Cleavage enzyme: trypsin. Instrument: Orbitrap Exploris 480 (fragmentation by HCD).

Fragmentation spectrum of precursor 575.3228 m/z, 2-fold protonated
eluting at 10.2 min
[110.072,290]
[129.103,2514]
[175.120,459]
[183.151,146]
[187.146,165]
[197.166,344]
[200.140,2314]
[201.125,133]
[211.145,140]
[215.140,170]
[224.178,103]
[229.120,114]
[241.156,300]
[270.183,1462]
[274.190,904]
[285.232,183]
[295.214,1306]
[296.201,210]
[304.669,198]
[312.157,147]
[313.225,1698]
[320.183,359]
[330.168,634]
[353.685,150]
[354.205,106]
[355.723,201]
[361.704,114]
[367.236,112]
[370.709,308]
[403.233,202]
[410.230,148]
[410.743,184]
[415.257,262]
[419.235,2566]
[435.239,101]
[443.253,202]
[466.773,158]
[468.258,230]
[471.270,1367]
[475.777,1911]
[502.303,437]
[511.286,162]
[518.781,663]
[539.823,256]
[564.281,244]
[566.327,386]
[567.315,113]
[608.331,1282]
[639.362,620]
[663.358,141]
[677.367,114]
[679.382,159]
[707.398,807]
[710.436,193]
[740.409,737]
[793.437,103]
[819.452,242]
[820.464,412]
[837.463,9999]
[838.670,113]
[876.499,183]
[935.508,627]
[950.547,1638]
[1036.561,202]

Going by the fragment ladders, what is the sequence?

Converting the precursor at m/z 575.3228 (2+) to neutral mass gives 1148.631 Da.

Beginning at water plus a proton (19.018), read the y ions from the C-terminus:
y1 175.120: +156.102 = R
y ion 471.270: +296.150 = a gap, left open
y ion 608.331: +137.061 = H
y ion 707.398: +99.067 = V
y ion 935.508: +228.110 = perhaps D + L/I, or E + V, or M + P (order unknown)
y ion 1036.561: +101.053 = T
From the last y ion to the intact peptide (MH+): 113.08 = L/I

b ladder as read from the N-terminus, with a proton (1.007) as the base:
b2 215.140: +214.133 = perhaps L/I + T (order unknown)
b3 330.168: +115.028 = D
b4 443.253: +113.085 = L/I
b6 679.382: +236.129 = perhaps H + V (order unknown)

Result: LTDLVH[296.150]R, incomplete where a mass is shown. L stands for leucine or isoleucine, which have the same mass.

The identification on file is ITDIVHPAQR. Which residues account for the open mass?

296.150 Da is PAQ, whose residues add up to 296.148.
Whole peptide: calculated 1148.630 Da, measured 1148.631.

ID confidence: almost certain, 99%
Ion assignments: y4 (471.270), y5 (608.331), y6 (707.398), y9^2 (518.781), b3 (330.168), y8 (935.508), y1 (175.120), imm(H) (110.072), a4 (415.257), y8^2 (468.258), b4 (443.253), y9 (1036.561), y5^2 (304.669), y7^2 (410.743), b2 (215.140), a2 (187.146), b6 (679.382), b3-H2O (312.157), y6^2 (354.205)
Another precursor seems to contribute: AKLPTHVEVR [z=2] - b2 (200.140), y2 (274.190), b3 (313.225), y3 (403.233), y4 (502.303), y5 (639.362), y6 (740.409), y7 (837.463), b8 (876.499), y8 (950.547)